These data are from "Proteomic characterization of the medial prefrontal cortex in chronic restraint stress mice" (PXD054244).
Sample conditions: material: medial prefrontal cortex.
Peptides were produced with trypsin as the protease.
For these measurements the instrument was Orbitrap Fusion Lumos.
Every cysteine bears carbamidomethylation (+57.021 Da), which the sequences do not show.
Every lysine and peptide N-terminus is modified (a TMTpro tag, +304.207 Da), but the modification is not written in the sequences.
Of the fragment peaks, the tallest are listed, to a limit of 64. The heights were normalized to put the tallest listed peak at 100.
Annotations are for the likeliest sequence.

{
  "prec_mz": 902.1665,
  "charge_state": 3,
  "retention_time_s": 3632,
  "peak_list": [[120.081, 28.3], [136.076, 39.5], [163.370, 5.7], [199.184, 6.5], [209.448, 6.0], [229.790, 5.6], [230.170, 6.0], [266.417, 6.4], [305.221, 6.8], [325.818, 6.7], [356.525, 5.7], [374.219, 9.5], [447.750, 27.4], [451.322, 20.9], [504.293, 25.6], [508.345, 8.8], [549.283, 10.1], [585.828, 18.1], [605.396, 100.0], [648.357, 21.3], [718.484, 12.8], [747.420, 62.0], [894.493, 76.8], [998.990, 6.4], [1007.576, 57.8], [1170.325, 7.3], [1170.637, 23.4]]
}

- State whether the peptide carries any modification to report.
  Modifications to report: none.

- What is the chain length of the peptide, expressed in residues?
  Residue count: 18.

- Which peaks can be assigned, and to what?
  605.396 [y3] | 894.493 [b5] | 747.420 [b4] | 1007.576 [b6] | 136.076 [imm(Y)] | 120.081 [imm(F)] | 1170.637 [b7] | 648.357 [b3] | 451.322 [y1] | 718.484 [y4] | 549.283 [b2] | 508.345 [y2]

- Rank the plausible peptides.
  EDVVFLYLIEMDSQLPGK
Confidence in the match: 99%

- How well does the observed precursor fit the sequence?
  We calculate m/z 902.1636, so the error is +3.2 ppm.

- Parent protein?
  Rabankyrin-5 (Ankfy1, Q810B6), residues 231 to 248.

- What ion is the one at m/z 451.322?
  The m/z 451.322 peak is y1, meaning the last residue (K), charge 1+.

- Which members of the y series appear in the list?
  y1, y2, y3 and y4.